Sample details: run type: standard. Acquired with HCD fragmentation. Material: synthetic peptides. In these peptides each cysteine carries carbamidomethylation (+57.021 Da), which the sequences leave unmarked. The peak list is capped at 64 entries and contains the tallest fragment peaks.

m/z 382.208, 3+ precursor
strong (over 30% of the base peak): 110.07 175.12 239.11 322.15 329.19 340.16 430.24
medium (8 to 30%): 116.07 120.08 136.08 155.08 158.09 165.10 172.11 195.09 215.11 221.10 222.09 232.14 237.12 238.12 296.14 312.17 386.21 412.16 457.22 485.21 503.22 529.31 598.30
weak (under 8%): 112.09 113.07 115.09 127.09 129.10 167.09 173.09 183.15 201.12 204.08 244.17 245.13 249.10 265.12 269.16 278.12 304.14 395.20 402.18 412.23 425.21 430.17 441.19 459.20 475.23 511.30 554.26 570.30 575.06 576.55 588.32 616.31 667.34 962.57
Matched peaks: 175.12: y1, 232.14: y2, 329.19: y3, 165.10: y3²⁺, 430.24: y4, 529.31: y5, 239.11: b2, 340.16: b3, 503.22: b4, 616.31: b5, 158.09: y1-NH3, 215.11: y2-NH3, 412.23: y4-H2O, 511.30: y5-H2O, 221.10: b2-H2O, 322.15: b3-H2O, 485.21: b4-H2O, 598.30: b5-H2O, 312.17: a3, 475.23: a4, 588.32: a5, 127.09: internal PG-CO, 155.08: internal PG, 201.12: internal VT, 237.12: internal TY-CO, 265.12: internal TY, 402.18: internal HTY, 110.07: imm H, 112.09: imm R-NH3, 136.08: imm Y
Likeliest peptide: THTYIVTPGR (secure, 99%)
Molecular formula: C51H81N15O15
Backbone bonds with an ion: 8 of 9